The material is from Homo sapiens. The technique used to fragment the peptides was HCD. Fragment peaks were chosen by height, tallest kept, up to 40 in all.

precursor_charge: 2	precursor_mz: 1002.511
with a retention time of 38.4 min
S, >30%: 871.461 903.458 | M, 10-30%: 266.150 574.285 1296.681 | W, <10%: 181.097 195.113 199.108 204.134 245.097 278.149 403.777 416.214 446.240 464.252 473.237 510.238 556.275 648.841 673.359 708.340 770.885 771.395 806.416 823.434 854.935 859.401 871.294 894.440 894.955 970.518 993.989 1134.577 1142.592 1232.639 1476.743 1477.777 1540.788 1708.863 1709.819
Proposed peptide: PTPPAPM(ox)PGPTTGLVTGPDGK
ID confidence: 99%
PTMs: oxidation on M7
Chemical formula: C88H142N22O29S
Explained intensity: 89%
Cleavages seen: 11 of 20
Species: Homo sapiens
Precursor neutral mass: 2003.007 Da
Matched peaks:
ion	m/z
b2-H2O	181.097
int. PP	195.113
b2	199.108
y2	204.134
int. PM(ox)	245.097
int. PPA	266.150
b3-H2O	278.149
y4	416.214
b5-H2O	446.240
b5	464.252
y5	473.237
int. PPAPM(ox)	510.238
y6-H2O	556.275
y6	574.285
y14++	648.841
y7	673.359
b7	708.340
y16++	770.885
y17++	806.416
y18++	854.935
y19-CH4SO++	871.461
y19-NH3++	894.955
y19++	903.458
precursor-NH3++	993.989
y12	1142.592
y14	1296.681
y16	1540.788
y18	1708.863